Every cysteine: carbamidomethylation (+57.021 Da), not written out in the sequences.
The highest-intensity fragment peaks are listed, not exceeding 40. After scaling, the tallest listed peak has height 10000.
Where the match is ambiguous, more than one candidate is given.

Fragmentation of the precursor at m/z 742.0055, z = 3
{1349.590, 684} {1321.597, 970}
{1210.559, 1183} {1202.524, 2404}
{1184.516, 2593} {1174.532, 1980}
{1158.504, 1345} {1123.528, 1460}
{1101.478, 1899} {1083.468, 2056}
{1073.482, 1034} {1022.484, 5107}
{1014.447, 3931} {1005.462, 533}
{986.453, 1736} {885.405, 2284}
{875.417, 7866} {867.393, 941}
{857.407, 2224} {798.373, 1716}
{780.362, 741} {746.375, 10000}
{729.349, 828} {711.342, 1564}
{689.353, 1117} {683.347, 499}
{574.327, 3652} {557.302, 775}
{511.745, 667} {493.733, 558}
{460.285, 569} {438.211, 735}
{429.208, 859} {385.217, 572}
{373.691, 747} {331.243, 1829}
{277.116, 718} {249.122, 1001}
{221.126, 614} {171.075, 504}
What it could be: {"IDRYYSSESTFEGDNER[Dimethyl]K": "85%"}
Modifications: dimethylation on R17
Molecular formula: C95H142N26O36
Precursor mass error: -6.0 ppm
Cleavages seen: 13 of 17
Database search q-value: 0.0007
Peak identities: 331.243 y(2) +R[Dimethyl]K, 460.285 y(3) +E, 574.327 y(4) +N, 689.353 y(5) +D, 746.375 y(6) +G, 373.691 y(6)++, 875.417 y(7) +E, 438.211 y(7)++, 1022.484 y(8) +F, 511.745 y(8)++, 1123.528 y(9) +T, 1210.559 y(10) +S, 385.217 b(3) +IDR, 711.342 b(5) +YY, 798.373 b(6) +S, 885.405 b(7) +S, 1014.447 b(8) +E, 1101.478 b(9) +S, 1202.524 b(10) +T, 1349.590 b(11) +F, 557.302 y(4)-NH3, 729.349 y(6)-NH3, 857.407 y(7)-H2O, 429.208 y(7)-H2O++, 1005.462 y(8)-NH3, 1321.597 y(11)-H2O, 780.362 b(6)-H2O, 867.393 b(7)-H2O, 1083.468 b(9)-H2O, 1184.516 b(10)-H2O, 683.347 a(5), 986.453 a(8), 1073.482 a(9), 1174.532 a(10), 221.126 int(TF-CO), 249.122 int(TF), 277.116 int(FE)

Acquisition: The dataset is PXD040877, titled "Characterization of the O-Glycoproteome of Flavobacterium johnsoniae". Material from Flavobacterium johnsoniae UW101 was analysed. Sample conditions: strain: UW101; material: soluble fraction; extract: SDS-PAGE gel bands, trypsin digest. The protease here was trypsin. The instrument was Orbitrap Fusion Lumos.